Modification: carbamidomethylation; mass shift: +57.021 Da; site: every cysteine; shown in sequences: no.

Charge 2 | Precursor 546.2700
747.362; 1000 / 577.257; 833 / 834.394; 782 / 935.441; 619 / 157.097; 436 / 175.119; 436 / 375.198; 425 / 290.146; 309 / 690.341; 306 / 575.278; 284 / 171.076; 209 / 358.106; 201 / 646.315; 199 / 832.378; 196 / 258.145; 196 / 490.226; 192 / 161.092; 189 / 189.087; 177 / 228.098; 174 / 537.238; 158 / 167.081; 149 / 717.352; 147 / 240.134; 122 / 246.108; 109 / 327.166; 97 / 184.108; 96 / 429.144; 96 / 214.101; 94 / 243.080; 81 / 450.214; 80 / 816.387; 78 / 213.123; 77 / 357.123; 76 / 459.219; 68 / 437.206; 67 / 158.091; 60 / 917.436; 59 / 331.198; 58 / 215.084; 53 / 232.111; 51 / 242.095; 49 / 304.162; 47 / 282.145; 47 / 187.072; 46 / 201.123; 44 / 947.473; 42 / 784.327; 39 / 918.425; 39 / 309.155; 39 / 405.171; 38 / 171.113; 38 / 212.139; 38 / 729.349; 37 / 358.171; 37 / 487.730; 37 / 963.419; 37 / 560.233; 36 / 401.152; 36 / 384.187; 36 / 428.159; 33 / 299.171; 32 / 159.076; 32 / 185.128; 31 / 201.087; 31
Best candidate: GVTSGLSDAER
Confidence: firm, 99%
PTMs: none
Formula: C43H74N14O19
Organism: Ruegeria pomeroyi
Interpreted peaks:
b2 157.097
y1-NH3 158.091
int(DA-CO) 159.076
int(TS-CO) 161.092
int(TS-H2O) 171.076
int(GL) 171.113
y1 175.119
int(DA) 187.072
int(TS) 189.087
int(AE) 201.087
int(VT) 201.123
int(TSG-H2O) 228.098
b3-H2O 240.134
int(TSG) 246.108
b3 258.145
y2 304.162
b4-H2O 327.166
y3-NH3 358.171
y3 375.198
b5-H2O 384.187
y9-H2O++ 459.219
y4 490.226
y5-NH3 560.233
y5 577.257
y6 690.341
y7-H2O 729.349
y7 747.362
y8-H2O 816.387
y8 834.394
y9 935.441
Likely co-fragmented peptide: QMDAAGLDDR [z=2] - y2 290.146, y3 405.171, y5 575.278, y6 646.315, y7 717.352, y8 832.378, y9 963.419

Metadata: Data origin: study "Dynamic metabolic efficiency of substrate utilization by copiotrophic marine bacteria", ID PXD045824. The study covers Alteromonas macleodii and Ruegeria pomeroyi DSS-3. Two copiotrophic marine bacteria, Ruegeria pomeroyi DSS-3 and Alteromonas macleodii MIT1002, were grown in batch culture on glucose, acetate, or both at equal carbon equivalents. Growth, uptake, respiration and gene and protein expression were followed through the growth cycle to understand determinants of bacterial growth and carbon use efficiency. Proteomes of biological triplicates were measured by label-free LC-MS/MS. Conditions of this sample: strain: DSS-3; material: cells; medium: acetate. The sample was digested using trypsin. Acquisition instrument: Orbitrap Fusion.